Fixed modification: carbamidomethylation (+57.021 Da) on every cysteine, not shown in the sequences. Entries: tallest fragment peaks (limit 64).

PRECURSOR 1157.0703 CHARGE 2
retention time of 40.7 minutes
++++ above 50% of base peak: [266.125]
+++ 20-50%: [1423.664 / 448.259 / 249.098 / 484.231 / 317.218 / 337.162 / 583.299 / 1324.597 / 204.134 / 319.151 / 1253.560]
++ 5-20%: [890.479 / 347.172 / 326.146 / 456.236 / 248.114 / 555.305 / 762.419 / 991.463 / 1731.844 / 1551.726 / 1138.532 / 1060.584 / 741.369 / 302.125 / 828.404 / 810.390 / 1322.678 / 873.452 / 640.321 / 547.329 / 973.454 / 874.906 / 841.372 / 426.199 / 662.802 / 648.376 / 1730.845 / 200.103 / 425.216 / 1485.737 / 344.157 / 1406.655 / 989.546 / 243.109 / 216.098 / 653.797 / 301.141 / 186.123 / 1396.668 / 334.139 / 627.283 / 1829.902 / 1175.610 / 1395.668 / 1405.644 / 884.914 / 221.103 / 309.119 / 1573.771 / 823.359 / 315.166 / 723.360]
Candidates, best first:
  HQAFVGTSYFDAVQNTVMLGK (very strong)
PTMs: none
Formula: C104H157N27O31S
Calculated mass: 2312.1260 Da
Share of listed intensity explained: 92%
Cleavages seen: 18 of 20
From protein: Isocitrate lyase (Fjoh_1739, A5FJ46)
Protein positions: 391-411
Protein's organism: Flavobacterium johnsoniae
Measured neutral mass: 2312.126 Da
Order taken from the database: H1-Q2, G20-K21
Peak identities: y(2) = 204.134, y(3) = 317.218, y(4) = 448.259, y(5) = 547.329, y(6) = 648.376, y(7) = 762.419, y(8) = 890.479, y(9) = 989.546, y(10) = 1060.584, y(11) = 1175.610, y(12) = 1322.678, y(13) = 1485.737, y(16) = 1730.845, y(17) = 1829.902, b(2) = 266.125, b(3) = 337.162, b(4) = 484.231, b(5) = 583.299, b(6) = 640.321, b(7) = 741.369, b(8) = 828.404, b(9) = 991.463, b(10) = 1138.532, b(11) = 1253.560, b(11)++ = 627.283, b(12) = 1324.597, b(12)++ = 662.802, b(13) = 1423.664, b(14) = 1551.726, y(2)-H2O = 186.123, y(8)-NH3 = 873.452, b(2)-H2O = 248.114, b(2)-NH3 = 249.098, b(3)-H2O = 319.151, b(7)-H2O = 723.360, b(8)-H2O = 810.390, b(9)-H2O = 973.454, b(12)-H2O++ = 653.797, b(13)-H2O = 1405.644, b(16)-H2O++ = 874.906, a(4) = 456.236, a(5) = 555.305, a(13) = 1395.668, QA internal = 200.103, NT internal = 216.098, QN internal = 243.109, NTV internal = 315.166, QNT-H2O internal = 326.146, FDA internal = 334.139, QNT internal = 344.157, QAF internal = 347.172, a(13) iso1 = 1396.668, b(13)-H2O iso1 = 1406.655, y(16) iso1 = 1731.844

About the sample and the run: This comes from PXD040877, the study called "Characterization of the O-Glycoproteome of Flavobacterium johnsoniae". Material from Flavobacterium johnsoniae UW101 was analysed. Conditions of this sample: strain: UW101; extract: SDS-PAGE gel bands, trypsin digest. Digest: trypsin. Which instrument? Orbitrap Fusion Lumos.